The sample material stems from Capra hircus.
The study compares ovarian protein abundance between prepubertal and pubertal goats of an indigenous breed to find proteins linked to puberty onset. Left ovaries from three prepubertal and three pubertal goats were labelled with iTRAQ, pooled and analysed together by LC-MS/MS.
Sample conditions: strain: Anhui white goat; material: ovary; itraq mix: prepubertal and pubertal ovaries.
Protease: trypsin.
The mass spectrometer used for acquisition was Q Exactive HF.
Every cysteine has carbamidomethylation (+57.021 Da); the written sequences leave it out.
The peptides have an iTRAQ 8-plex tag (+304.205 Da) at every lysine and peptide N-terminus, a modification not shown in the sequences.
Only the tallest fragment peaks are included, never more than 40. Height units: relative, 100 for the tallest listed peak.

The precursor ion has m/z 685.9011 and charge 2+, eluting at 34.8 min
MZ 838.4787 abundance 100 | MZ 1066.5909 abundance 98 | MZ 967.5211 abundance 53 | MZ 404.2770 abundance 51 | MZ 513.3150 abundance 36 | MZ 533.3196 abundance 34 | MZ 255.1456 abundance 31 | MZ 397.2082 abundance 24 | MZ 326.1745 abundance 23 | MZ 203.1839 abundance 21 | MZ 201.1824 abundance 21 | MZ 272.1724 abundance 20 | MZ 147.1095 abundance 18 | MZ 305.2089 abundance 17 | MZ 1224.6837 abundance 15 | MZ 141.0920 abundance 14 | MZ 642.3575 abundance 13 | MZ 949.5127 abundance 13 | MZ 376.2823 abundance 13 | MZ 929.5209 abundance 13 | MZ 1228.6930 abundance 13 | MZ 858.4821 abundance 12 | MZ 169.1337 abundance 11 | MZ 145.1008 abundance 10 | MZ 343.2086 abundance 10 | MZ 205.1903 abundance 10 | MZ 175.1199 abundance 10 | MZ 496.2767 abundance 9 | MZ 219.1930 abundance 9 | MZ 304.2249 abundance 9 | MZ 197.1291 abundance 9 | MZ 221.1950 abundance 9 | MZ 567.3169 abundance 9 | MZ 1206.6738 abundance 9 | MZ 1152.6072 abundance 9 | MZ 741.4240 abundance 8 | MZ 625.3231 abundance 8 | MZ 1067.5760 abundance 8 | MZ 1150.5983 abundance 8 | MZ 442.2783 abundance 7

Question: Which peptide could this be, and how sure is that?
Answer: VEPVEAVAPR - 0.99

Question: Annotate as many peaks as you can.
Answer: {"internal PV-CO": 169.1337, "y1": 175.1199, "internal PV": 197.1291, "y2-NH3": 255.1456, "y2": 272.1724, "y3": 343.2086, "a1": 376.2823, "internal PVEA": 397.2082, "b1": 404.2770, "y4": 442.2783, "internal PVEAV": 496.2767, "y5": 513.3150, "b2": 533.3196, "internal PVEAVA": 567.3169, "y6-NH3": 625.3231, "y6": 642.3575, "y7": 741.4240, "y8": 838.4787, "b5": 858.4821, "b6": 929.5209, "y9-H2O": 949.5127, "y9": 967.5211}